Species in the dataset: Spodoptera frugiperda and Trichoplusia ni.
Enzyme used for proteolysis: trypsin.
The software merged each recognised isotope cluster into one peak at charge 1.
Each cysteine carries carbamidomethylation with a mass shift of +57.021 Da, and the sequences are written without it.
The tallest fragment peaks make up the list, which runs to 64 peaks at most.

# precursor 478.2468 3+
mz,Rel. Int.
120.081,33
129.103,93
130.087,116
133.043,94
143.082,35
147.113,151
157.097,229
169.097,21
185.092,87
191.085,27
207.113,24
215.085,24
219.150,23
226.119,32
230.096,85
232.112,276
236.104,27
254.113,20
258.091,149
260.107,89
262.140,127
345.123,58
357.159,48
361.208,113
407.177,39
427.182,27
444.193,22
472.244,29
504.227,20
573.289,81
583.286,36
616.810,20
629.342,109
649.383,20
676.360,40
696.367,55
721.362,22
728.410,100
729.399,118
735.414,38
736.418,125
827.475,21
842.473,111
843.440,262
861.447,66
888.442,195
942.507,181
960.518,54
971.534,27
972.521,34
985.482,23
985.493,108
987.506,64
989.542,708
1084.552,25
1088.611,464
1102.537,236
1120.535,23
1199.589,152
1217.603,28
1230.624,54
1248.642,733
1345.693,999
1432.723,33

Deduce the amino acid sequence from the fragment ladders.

Taking the precursor at m/z 478.2468 with its charge of 3+, we get a neutral mass of 1431.719 Da.

y ladder, read from the C-terminal end, beginning with water plus a proton (19.018):
y1 147.113: +128.095 = K
y2 262.140: +115.027 = D
y3 361.208: +99.068 = V
y5 573.289: +212.081 = possibly D + P (order not shown)
y7 842.473: +269.184 = possibly L/I + R (order not shown)
y8 989.542: +147.069 = F
y9 1088.611: +99.069 = V
y10 1248.642: +160.031 = C(+57.02)
y11 1345.693: +97.051 = P
End of the y ladder to MH+: 87.03 = S

b-ion series, N-terminus onward, starting at 1.007 (a proton):
b2 185.092: +184.085 = possibly P + S (order not shown)
b3 345.123: +160.031 = C(+57.02)
b4 444.193: +99.070 = V

Putting the steps together: SPCVF[269.184][212.081]VDK. This is not a full sequence.

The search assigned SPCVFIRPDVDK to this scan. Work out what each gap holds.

269.184 = IR (calculated 269.185)
212.081 = PD (calculated 212.080)
The peptide's calculated mass is 1431.718 Da.

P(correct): 99%
Annotation: 147.11 (y1), 262.14 (y2), 361.21 (y3), 573.29 (y5), 842.47 (y7), 989.54 (y8), 1088.61 (y9), 1248.64 (y10), 1345.69 (y11), 185.09 (b2), 345.12 (b3), 444.19 (b4), 129.10 (y1-18), 130.09 (y1-17), 971.53 (y8-18), 972.52 (y8-17), 1230.62 (y10-18), 157.10 (a2), 472.24 (parent-18^3), 1432.72 (parent), 230.10 (PC-28 internal), 232.11 (CV-28 internal), 258.09 (PC internal), 260.11 (CV internal), 357.16 (PCV internal), 407.18 (CVF internal), 427.18 (PDVD internal), 504.23 (PCVF internal), 120.08 (imm F), 133.04 (imm C(cam))